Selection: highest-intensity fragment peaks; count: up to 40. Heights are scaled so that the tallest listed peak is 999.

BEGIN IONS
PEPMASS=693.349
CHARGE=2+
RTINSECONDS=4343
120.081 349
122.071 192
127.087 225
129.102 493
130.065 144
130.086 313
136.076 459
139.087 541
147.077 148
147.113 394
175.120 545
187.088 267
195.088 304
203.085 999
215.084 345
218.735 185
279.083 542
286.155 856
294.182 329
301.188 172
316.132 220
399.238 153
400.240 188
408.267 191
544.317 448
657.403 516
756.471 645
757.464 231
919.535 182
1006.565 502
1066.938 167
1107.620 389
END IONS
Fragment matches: immonium Y 136.076, y1+ 175.120, b2-CH4SO+ 215.084, b2+ 279.083, b3-CH4SO+ 316.132, y5+ 544.317, y6+ 657.403, y7+ 756.471, y8+ 919.535, y9+ 1006.565, y10+ 1107.620
Top hit: MM(ox)TSYVIGQAIR, weak or M(ox)MTSYVIGQAIR, weak
Same sequence; the site is what is uncertain.
Source protein: serine-type D-Ala-D-Ala carboxypeptidase (dacA, B4EV04); Protein positions: 77-88; Protein's organism: Proteus mirabilis; Observed mass: 1384.683 Da

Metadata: Species in the dataset: Candida albicans and Proteus mirabilis HI4320. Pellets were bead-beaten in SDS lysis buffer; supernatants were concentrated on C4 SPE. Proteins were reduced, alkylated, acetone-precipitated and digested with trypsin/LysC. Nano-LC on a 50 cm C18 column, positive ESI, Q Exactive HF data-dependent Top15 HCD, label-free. Conditions of this sample: strain: HI4320; medium: KBM cell culture medium; treatment: none (unconditioned medium); time: 5 h. The enzyme used for digestion was trypsin. Instrument | Q Exactive HF.